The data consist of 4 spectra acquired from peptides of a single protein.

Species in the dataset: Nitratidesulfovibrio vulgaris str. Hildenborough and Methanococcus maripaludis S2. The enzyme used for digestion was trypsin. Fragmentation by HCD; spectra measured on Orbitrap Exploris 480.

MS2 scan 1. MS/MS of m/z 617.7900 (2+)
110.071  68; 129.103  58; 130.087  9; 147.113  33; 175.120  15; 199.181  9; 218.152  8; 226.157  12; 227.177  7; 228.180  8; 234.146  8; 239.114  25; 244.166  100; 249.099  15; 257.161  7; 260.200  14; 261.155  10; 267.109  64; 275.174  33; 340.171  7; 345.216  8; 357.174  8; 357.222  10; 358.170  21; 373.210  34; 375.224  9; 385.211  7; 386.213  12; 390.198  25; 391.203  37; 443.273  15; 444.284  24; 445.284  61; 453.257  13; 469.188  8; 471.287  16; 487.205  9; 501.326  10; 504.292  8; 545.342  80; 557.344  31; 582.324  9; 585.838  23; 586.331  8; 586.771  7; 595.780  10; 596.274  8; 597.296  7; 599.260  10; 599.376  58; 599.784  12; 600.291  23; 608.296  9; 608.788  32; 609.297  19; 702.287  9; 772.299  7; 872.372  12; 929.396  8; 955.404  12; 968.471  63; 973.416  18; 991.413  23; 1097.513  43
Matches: {"HESNSFSTTPK": "high"}
Identified fragments:
mz,ion
244.166,y2
110.071,Imm-H
267.109,b2
968.471,y9
129.103,y1-H2O
1097.513,y10
147.113,y1
608.788,prec-H2O(2+)
239.114,a2
991.413,b9
249.099,b2-H2O
226.157,y2-H2O
130.087,y1-NH3
702.287,b6
487.205,b9-H2O(2+)
345.216,y3

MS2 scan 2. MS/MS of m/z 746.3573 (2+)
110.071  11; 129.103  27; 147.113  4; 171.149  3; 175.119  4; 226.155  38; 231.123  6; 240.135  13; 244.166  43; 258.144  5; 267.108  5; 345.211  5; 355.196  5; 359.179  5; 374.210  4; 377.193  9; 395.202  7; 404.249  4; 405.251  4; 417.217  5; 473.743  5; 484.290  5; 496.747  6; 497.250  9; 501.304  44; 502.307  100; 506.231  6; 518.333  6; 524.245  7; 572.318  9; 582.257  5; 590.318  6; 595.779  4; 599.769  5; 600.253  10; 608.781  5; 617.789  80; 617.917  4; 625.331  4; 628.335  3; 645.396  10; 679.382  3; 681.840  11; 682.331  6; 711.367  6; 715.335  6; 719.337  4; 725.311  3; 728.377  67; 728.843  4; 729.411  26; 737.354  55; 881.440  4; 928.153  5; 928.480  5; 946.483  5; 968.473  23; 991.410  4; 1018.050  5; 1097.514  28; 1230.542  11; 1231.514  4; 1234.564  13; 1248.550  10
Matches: {"EKHESNSFSTTPK": "high"}
Identified fragments:
mz,ion
617.789,y11(2+)
737.354,prec-H2O(2+)
244.166,y2
226.155,y2-H2O
1097.514,y10
129.103,y1-H2O
968.473,y9
1234.564,y11
240.135,b2-H2O
681.840,y12(2+)
110.071,Imm-H
1230.542,b11-H2O
1248.550,b11
377.193,b3-H2O
395.202,b3
524.245,b4
506.231,b4-H2O
345.211,y3
267.108,int(HE)
608.781,y11-H2O(2+)
258.144,b2
147.113,y1
1231.514,b11-NH3
881.440,y8
725.311,b6

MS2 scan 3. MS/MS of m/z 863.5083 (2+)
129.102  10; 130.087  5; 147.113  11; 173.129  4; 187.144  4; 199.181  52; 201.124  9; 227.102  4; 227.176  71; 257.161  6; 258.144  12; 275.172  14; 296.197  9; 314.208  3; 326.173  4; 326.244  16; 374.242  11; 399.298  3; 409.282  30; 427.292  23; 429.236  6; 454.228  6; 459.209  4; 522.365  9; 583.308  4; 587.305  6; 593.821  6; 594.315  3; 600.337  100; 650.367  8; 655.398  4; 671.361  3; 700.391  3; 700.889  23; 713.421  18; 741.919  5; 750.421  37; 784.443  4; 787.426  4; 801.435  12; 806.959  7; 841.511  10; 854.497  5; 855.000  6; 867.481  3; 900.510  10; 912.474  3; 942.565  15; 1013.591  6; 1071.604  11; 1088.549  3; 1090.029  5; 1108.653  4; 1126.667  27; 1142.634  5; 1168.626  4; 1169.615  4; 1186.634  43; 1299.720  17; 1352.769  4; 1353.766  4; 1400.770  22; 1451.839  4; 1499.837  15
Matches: {"IIVTIDETKIPEVQK": "high"}
Identified fragments:
mz,ion
600.337,y5
227.176,b2
199.181,a2
1186.634,y10
750.421,y13(2+)
409.282,b4-H2O
1126.667,b10
700.889,y12(2+)
427.292,b4
1400.770,y12
713.421,y6
1299.720,y11
326.244,b3
942.565,y8
1499.837,y13
275.172,y2
258.144,y2-NH3
374.242,y3
1071.604,y9
147.113,y1
841.511,y7
129.102,y1-H2O
522.365,b5-H2O
201.124,int(VT)
296.197,int(IVT-H2O)
650.367,y11(2+)
806.959,y14(2+)
454.228,int(PEVQ)
1013.591,b9
257.161,y2-H2O
429.236,int(VTID)
855.000,prec-NH3(2+)
593.821,y10(2+)
130.087,y1-NH3
854.497,prec-H2O(2+)
1451.839,b13
655.398,b6
459.209,int(TIDE)
1169.615,y10-NH3
1168.626,y10-H2O
326.173,int(PEV)
583.308,y5-NH3
784.443,b7
1353.766,b12 iso1
173.129,int(VT-CO)
1352.769,b12
227.102,int(PE)
314.208,int(IVT)
399.298,a4
867.481,b8-H2O

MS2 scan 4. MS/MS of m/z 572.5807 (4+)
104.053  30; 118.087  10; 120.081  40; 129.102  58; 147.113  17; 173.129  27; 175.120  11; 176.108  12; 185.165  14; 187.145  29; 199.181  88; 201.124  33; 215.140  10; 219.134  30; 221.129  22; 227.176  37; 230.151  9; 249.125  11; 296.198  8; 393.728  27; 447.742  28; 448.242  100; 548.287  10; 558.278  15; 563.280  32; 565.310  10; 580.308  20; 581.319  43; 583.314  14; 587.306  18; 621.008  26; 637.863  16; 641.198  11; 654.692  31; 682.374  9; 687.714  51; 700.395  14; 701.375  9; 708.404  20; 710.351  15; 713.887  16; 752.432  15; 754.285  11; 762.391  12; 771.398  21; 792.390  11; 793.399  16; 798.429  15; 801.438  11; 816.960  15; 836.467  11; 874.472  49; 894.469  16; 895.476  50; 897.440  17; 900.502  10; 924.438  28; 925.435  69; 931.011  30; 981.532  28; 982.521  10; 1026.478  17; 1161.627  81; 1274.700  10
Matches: {"IIVTIDETKIPEVQKYIER": "high"}
Identified fragments:
mz,ion
199.181,a2
1161.627,y9
687.714,y17(3+)
874.472,y14(2+)
581.319,y9(2+)
227.176,b2
563.280,y4-NH3
654.692,y16(3+)
931.011,y15(2+)
981.532,y16(2+)
621.008,y15(3+)
708.404,y5
580.308,y4
637.863,y10(2+)
752.432,y12(2+)
816.960,y13(2+)
583.314,y14(3+)
175.120,y1
836.467,y6
1274.700,y10

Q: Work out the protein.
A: ATP/GTP-binding site motif A (P-loop):PUA domain:Queuine/other tRNA-ribosyltransferase:Uncharacterized domain 2 (MMP1595, Q6LWV9, Methanococcus maripaludis).

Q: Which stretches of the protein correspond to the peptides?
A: EKHESNSFSTTPK (15-27), HESNSFSTTPK (17-27), IIVTIDETKIPEVQK (234-248), IIVTIDETKIPEVQKYIER (234-252).

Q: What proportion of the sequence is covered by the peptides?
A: The peptides cover 32 of the 538 residues, i.e. 6%.